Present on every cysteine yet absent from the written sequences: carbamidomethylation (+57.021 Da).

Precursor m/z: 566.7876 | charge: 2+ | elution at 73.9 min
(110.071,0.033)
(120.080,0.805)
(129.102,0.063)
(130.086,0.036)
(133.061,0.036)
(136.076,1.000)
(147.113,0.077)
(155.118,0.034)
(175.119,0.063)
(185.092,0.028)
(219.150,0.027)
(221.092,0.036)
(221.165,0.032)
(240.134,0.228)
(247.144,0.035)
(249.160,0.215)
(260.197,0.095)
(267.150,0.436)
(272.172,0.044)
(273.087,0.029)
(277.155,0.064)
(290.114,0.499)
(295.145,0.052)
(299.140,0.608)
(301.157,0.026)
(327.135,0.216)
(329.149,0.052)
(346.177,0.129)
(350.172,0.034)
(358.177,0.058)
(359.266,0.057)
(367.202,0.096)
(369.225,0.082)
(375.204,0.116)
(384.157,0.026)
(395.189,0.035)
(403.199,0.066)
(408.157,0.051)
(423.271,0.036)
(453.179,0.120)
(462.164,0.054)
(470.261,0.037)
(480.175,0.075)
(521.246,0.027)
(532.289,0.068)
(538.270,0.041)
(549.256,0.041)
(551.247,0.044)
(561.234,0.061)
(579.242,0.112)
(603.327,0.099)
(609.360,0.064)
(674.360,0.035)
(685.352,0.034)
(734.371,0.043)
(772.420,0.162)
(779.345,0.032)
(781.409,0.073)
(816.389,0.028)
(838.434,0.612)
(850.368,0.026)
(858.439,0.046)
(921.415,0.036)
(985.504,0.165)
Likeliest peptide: FFGGDSYVIK (almost certain, 99%)
Molecular formula: C55H77N11O15
Monoisotopic mass: 1131.5601 Da
Share of listed intensity explained: 46%
Annotated peaks:
y1: 147.113
y2: 260.197
y3: 359.266
y5: 609.360
y7: 781.409
y8: 838.434
y9: 985.504
b2: 295.145
y1-H2O: 129.102
y1-NH3: 130.086
a2: 267.150
int. SYV: 350.172
imm F: 120.080
imm Y: 136.076

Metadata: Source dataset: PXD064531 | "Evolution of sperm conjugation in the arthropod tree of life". The study traces how sperm conjugation evolved across arthropods and uses comparative proteomics of spermatostyles (sperm conjugate structures) from true bugs to test for molecular convergence with beetles. Spermatostyles pooled from several males were prepared in two replicate samples per species, each split into four gel slices. Sample conditions: organism: Cuerna striata; material: spermatostyles (pooled from several males); extract: SDS-PAGE gel slice, in-gel tryptic digest; fraction: gel slice 2. Protease used: trypsin. Instrument of acquisition: Orbitrap Fusion Lumos.